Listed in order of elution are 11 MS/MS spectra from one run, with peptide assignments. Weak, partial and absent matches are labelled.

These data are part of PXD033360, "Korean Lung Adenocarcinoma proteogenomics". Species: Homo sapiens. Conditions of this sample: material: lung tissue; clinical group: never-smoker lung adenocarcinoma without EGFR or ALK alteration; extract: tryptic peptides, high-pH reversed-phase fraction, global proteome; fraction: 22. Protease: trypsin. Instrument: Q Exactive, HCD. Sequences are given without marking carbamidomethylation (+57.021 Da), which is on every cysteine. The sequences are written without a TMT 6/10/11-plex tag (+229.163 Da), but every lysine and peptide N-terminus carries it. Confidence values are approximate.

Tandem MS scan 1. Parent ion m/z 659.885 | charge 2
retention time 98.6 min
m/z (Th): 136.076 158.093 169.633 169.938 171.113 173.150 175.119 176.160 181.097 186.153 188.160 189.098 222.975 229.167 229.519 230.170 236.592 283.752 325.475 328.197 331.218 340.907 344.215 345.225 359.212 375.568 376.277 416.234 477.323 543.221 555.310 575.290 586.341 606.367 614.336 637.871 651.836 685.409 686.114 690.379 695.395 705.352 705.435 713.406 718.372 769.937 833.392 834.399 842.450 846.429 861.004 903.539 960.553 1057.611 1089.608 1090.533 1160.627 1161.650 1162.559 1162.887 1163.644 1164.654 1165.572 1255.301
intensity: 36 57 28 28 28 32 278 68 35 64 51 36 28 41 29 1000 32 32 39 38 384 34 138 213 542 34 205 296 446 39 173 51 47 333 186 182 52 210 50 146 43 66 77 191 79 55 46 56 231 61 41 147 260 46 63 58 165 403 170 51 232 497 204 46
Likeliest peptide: EGPTVETK (99%)
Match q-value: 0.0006 | Protein's organism: Homo sapiens
Ions assigned:
y1	376.277
y2	477.323
y3	606.367
y4	705.435
y6	903.539
y7	960.553
b1	359.212
b2	416.234
b4	614.336
b5	713.406
b6	842.450
y4-H2O^2	344.215
b5-H2O	695.395
a1	331.218
a4	586.341
a5	685.409
whole tag	230.170
Probably mixed in: GGPNYQEGLR, 2+, precursor 660.35. Ions: y1 175.119, y3 345.225, b4 555.310, b5 718.372, b6 846.429

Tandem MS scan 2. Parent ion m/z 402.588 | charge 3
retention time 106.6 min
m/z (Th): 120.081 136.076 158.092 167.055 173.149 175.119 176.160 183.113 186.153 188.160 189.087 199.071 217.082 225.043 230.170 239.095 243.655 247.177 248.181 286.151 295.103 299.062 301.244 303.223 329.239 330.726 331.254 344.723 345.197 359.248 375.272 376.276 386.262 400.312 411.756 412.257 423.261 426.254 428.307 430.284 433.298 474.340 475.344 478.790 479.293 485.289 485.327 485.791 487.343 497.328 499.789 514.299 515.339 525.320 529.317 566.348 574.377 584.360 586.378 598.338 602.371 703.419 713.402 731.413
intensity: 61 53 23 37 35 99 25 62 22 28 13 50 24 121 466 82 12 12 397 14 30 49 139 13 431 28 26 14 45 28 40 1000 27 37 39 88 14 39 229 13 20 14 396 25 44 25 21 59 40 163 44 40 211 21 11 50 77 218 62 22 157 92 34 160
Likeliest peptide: VVSSEVK (99%)
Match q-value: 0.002 | Protein's organism: Homo sapiens
Ions assigned:
y1	376.276
y2	475.344
b1	329.239
b2	428.307
b3	515.339
b4	602.371
b5	731.413
y1-NH3	359.248
y3-H2O	586.378
b3-H2O	497.328
b4-H2O	584.360
b5-H2O	713.402
a1	301.244
a2	400.312
a3	487.343
a4	574.377
a5	703.419
internal SE-CO	189.087
internal SE-H2O	199.071
internal SE	217.082
whole tag	230.170

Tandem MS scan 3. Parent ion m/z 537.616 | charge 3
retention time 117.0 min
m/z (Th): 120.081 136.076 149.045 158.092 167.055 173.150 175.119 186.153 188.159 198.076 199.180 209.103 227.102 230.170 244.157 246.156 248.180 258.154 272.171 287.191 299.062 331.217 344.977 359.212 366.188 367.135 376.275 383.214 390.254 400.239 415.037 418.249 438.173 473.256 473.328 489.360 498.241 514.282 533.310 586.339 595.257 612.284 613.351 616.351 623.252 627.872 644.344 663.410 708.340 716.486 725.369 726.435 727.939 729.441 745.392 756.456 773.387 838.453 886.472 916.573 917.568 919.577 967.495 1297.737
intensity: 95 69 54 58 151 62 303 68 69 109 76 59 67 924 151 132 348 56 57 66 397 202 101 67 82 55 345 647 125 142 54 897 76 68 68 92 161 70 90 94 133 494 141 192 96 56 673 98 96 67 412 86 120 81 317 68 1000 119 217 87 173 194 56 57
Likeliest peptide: TSPEELLNDHAR (99%)
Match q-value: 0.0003
Ions assigned:
y1	175.119
y2	246.156
y3	383.214
y4	498.241
y5	612.284
y6	725.369
y7	838.453
y8	967.495
b1	331.217
b2	418.249
b4	644.344
b5	773.387
b6	886.472
y1-NH3	158.092
y3-NH3	366.188
y5-NH3	595.257
y6-NH3	708.340
b2-H2O	400.239
a2	390.254
a4	616.351
a5	745.392
internal HA	209.103
internal PE	227.102
internal NDH	367.135
internal NDHA	438.173
whole tag	230.170

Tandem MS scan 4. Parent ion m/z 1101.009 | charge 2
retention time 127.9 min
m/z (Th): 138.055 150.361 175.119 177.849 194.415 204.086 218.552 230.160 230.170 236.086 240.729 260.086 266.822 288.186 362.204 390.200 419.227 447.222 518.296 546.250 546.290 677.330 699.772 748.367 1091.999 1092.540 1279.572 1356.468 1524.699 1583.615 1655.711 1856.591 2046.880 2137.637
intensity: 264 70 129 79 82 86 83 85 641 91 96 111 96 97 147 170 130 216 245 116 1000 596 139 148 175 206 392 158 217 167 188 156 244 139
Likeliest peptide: CGVMASSGLCQSVAASCAR (90%)
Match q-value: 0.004 | Protein's organism: Homo sapiens
Ions assigned:
y1	175.119
y15	1524.699
b1	390.200
b2	447.222
b3	546.290
b4	677.330
b5	748.367
b9	1092.540
y5-H2O	546.250
a1	362.204
a2	419.227
a3	518.296
precursor-H2O^2	1091.999
whole tag	230.170

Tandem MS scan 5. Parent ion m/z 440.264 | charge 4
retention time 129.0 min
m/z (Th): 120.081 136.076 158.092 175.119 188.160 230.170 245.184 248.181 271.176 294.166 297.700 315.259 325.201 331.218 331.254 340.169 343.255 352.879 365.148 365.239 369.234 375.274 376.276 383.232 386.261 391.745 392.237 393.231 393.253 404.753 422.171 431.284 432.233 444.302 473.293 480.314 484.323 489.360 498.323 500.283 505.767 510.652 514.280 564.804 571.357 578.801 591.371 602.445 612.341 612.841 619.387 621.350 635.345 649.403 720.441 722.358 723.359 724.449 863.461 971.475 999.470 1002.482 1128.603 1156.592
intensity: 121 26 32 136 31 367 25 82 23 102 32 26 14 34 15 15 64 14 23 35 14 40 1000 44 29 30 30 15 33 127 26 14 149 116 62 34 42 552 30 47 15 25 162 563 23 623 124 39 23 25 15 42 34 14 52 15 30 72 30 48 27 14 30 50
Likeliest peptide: LHREDFEILK (50%); else LHREDFEIIK (50%)
Mass alone cannot separate the I and L versions.
Ions assigned for the first candidate:
y1	376.276
y2	489.360
y2^2	245.184
y3	602.445
b1	343.255
b2	480.314
b4^2	383.232
b5^3	294.166
b6^2	514.280
b7	1156.592
b7^2	578.801
b8^2	635.345
b3-NH3	619.387
b5-NH3	863.461
b5-NH3^2	432.233
b6-NH3^2	505.767
a1	315.259
a7	1128.603
Imm-F	120.081
whole tag	230.170

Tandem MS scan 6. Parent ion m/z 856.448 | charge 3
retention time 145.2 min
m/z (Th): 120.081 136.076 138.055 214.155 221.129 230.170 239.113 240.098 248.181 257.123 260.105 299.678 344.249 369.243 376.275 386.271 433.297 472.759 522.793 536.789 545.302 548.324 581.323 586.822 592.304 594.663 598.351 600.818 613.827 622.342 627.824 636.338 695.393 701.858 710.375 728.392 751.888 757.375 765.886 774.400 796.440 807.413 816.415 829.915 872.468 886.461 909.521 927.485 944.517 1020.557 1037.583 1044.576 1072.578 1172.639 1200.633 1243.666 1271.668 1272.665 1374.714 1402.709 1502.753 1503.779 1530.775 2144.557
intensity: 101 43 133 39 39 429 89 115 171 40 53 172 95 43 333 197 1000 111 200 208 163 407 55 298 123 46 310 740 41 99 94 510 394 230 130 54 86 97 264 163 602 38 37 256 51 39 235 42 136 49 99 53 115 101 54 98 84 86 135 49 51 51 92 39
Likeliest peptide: RPDFAQQQAMQQLTFDGK (90%)
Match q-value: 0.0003 | Protein's organism: Homo sapiens
Ions assigned:
y1	376.275
y2	433.297
y3	548.324
y4	695.393
y5	796.440
y6	909.521
y7	1037.583
b1	386.271
b3	598.351
b3^2	299.678
b6	944.517
b6^2	472.759
b7	1072.578
b7^2	536.789
b8	1200.633
b8^2	600.818
b9	1271.668
b9^2	636.338
b10	1402.709
b10^2	701.858
b11	1530.775
b11^2	765.886
b12^2	829.915
b13^2	886.461
y7-NH3	1020.557
b3-NH3	581.323
b4-NH3	728.392
b6-NH3	927.485
b8-NH3^2	592.304
b9-NH3^2	627.824
b11-NH3^2	757.375
a7	1044.576
a8	1172.639
a9	1243.666
a10	1374.714
internal QQ	257.123
internal MQ	260.105
Imm-F	120.081
whole tag	230.170
b9 13C	1272.665

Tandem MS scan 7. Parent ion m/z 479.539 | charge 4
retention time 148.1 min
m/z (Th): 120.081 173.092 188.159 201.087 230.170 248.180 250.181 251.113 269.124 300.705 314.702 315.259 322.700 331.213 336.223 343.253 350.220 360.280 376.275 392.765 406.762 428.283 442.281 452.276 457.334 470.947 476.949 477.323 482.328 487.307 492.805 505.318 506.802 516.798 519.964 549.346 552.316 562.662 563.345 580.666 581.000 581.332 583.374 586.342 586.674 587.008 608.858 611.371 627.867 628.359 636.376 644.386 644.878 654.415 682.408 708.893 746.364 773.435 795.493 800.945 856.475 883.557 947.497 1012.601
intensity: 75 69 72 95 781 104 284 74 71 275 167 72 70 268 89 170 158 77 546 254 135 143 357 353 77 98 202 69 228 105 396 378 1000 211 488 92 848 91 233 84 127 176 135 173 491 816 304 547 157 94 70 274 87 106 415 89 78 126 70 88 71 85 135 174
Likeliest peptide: LREAIAELEREK (99%)
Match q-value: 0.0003 | Protein's organism: Homo sapiens
Ions assigned:
y1	376.275
y2	505.318
y3^2	331.213
y5^2	452.276
y6^2	516.798
y7^2	552.316
y8^2	608.858
y10^2	708.893
b1	343.253
b2^2	250.181
b3^2	314.702
b4^2	350.220
b5^2	406.762
b6	883.557
b6^2	442.281
b7	1012.601
b7^2	506.802
b8^2	563.345
b9^2	627.867
b10^3	470.947
y2-H2O	487.307
y3-NH3^2	322.700
y4-NH3	773.435
b2-NH3	482.328
b3-NH3	611.371
b4-NH3	682.408
b5-NH3	795.493
a1	315.259
internal EA-CO	173.092
internal EA	201.087
whole tag	230.170

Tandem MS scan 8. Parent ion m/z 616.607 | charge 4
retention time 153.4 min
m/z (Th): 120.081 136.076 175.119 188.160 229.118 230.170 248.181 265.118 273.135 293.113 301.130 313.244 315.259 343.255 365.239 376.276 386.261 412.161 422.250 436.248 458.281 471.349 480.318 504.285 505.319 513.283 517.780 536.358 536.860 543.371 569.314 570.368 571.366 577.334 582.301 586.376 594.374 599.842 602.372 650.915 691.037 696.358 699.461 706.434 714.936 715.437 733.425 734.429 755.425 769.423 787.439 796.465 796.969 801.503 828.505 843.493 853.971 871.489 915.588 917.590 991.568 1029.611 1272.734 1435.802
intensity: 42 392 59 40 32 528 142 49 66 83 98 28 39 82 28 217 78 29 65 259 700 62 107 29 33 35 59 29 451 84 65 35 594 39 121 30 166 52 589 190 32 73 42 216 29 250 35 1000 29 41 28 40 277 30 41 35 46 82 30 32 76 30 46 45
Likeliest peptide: IDIYHYELDIKPEK (99%)
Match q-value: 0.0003 | Protein's organism: Homo sapiens
Ions assigned:
y1	376.276
y2	505.319
y3	602.372
y4^2	480.318
y5^2	536.860
y6^2	594.374
y7^2	650.915
y8^2	715.437
y9^2	796.969
y10^3	577.334
b1	343.255
b2	458.281
b3	571.366
b4	734.429
b5	871.489
b5^2	436.248
b6^2	517.780
b7^2	582.301
b9^2	696.358
y8-H2O^2	706.434
a1	315.259
a3	543.371
a5	843.493
internal DI	229.118
internal YE-CO	265.118
internal YH-CO	273.135
internal YE	293.113
internal YH	301.130
internal IK	471.349
internal DIK	586.376
internal LDIK	699.461
Imm-Y	136.076
whole tag	230.170

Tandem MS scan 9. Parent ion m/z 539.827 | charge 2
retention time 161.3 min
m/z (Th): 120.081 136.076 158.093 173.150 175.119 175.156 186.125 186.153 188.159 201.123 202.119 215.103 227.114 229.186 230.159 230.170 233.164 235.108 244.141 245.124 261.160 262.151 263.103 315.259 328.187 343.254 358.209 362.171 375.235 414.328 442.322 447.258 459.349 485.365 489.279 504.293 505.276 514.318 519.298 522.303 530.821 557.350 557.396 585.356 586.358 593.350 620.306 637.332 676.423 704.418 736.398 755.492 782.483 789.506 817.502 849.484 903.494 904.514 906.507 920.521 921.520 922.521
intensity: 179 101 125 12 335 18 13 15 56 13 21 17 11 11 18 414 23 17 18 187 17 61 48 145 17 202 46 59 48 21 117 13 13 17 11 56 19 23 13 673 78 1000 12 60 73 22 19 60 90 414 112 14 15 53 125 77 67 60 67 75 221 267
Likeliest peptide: LVDFLSR (99%)
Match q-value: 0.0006 | Protein's organism: Homo sapiens
Ions assigned:
y1	175.119
y2	262.151
y3	375.235
y4	522.303
y5	637.332
y6	736.398
b1	343.254
b2	442.322
b3	557.350
b4	704.418
b5	817.502
y1-NH3	158.093
y2-H2O	244.141
y2-NH3	245.124
y3-NH3	358.209
y4-H2O	504.293
y4-NH3	505.276
y5-NH3	620.306
a1	315.259
a2	414.328
a4	676.423
a5	789.506
precursor-H2O^2	530.821
internal LS	201.123
internal VD	215.103
internal FL-CO	233.164
internal DF-CO	235.108
internal FL	261.160
internal DF	263.103
internal VDF	362.171
Imm-F	120.081
whole tag	230.170

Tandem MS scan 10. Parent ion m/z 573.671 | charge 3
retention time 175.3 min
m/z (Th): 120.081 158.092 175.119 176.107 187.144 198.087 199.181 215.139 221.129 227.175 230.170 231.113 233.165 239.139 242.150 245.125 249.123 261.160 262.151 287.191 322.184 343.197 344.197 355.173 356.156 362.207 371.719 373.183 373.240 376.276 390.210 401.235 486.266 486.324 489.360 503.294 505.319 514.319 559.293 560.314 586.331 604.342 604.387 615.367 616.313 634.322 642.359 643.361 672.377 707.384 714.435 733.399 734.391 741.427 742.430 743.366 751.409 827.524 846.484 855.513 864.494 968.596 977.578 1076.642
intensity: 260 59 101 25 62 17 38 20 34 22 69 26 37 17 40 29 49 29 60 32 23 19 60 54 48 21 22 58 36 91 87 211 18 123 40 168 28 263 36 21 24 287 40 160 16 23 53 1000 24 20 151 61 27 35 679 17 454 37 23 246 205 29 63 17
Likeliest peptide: GNLEVLLFTIQSR (99%)
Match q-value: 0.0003 | Protein's organism: Homo sapiens
Ions assigned:
y1	175.119
y2	262.151
y3	390.210
y4	503.294
y5	604.342
y6	751.409
y7	864.494
y8	977.578
y9	1076.642
b1	287.191
b2	401.235
b3	514.319
b4	643.361
b5	742.430
b6	855.513
b7	968.596
y1-NH3	158.092
y2-NH3	245.125
y3-NH3	373.183
y4-NH3	486.266
y5-H2O	586.331
y6-H2O	733.399
y7-H2O	846.484
a2	373.240
a3	486.324
a4	615.367
a5	714.435
a6	827.524
internal TI-CO	187.144
internal LL-CO	199.181
internal TI	215.139
internal FT-CO	221.129
internal LL	227.175
internal FT-H2O	231.113
internal LF-CO	233.165
internal IQ	242.150
internal FT	249.123
internal LF	261.160
internal TIQ	343.197
internal LFT-H2O	344.197
internal LFT	362.207
Imm-F	120.081
whole tag	230.170

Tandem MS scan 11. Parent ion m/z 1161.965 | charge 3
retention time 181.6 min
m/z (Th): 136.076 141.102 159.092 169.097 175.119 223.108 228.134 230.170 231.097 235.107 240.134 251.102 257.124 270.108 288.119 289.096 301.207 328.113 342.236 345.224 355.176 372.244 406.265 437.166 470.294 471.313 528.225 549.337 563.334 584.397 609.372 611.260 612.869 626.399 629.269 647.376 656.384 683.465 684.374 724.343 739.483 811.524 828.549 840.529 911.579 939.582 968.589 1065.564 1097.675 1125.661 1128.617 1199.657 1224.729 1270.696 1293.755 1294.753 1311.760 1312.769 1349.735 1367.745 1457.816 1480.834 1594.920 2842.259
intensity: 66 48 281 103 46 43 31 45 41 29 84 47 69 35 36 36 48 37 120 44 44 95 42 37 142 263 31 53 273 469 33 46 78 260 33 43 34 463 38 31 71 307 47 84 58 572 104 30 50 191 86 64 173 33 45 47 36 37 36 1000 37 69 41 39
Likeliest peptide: AAVLVQQWVSYADTELIPAACGATLPALGLR (99%)
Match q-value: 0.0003 | Protein's organism: Homo sapiens
Ions assigned:
y1	175.119
y3	345.224
y6	626.399
y7	739.483
y8	840.529
y10	968.589
y11	1128.617
y12	1199.657
y13	1270.696
y14	1367.745
y14^2	684.374
y15	1480.834
b1	301.207
b2	372.244
b3	471.313
b4	584.397
b5	683.465
b6	811.524
b7	939.582
b8	1125.661
b9	1224.729
b10	1311.760
y6-NH3	609.372
y14-H2O	1349.735
b10-H2O	1293.755
internal PA-CO	141.102
internal PA	169.097
internal SY-CO	223.108
internal VQ	228.134
internal TE	231.097
internal YA	235.107
internal PAA	240.134
internal SY	251.102
internal QQ	257.124
internal ADT-H2O	270.108
internal ADT	288.119
internal ACG	289.096
internal SYAD	437.166
internal PAACGA	528.225
Imm-Y	136.076
Imm-W	159.092
whole tag	230.170
b10-H2O 13C	1294.753
b10 13C	1312.769